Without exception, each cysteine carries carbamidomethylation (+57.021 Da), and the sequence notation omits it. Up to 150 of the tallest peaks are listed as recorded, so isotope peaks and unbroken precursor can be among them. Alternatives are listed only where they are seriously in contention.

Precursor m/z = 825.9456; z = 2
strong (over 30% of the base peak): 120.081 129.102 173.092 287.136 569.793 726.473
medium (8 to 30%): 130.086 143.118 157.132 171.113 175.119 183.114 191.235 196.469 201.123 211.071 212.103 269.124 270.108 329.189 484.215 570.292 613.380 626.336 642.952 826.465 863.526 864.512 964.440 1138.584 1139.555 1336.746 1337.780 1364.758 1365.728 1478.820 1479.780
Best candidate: FRVPLLHCDLINPG - 99%
Mods: only the fixed ones | Chemical formula: C75H119N21O19S | Calculated mass: 1649.8712 Da | Mass error: +3.3 ppm | Share of listed intensity explained: 56% | Cleavages seen: 7 of 13 | Protein: Eosinophil cationic protein (RNASE3, P12724) | Position in protein: 103-116 | Termini: one end was not made by the enzyme | Order not shown by the fragments: F1-L5, C8-D9, P13-G14
Peak labels: 173.09 = y2+ +PG, 287.14 = y3+ +N, 613.38 = b5+, 726.47 = b6+ +L, 863.53 = b7+ +H, 1138.58 = b9+ +CD, 569.79 = b9++, 626.34 = b10++ +L, 1364.76 = b11+ +I, 1478.82 = b12+ +N, 269.12 = y3-H2O+, 270.11 = y3-NH3+, 212.10 = NP internal, 120.08 = Imm-F, 570.29 = b9++ isotope

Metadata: The analysed material came from Homo sapiens. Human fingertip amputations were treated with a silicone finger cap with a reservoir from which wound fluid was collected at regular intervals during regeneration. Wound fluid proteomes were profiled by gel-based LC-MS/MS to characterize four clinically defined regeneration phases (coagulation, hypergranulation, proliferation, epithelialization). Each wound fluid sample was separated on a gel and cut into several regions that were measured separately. Experimental condition: material: wound fluid; clinical group: fingertip amputation wound; treatment: silicone finger cap. Protein cleavage by trypsin. MS instrument: Q Exactive HF.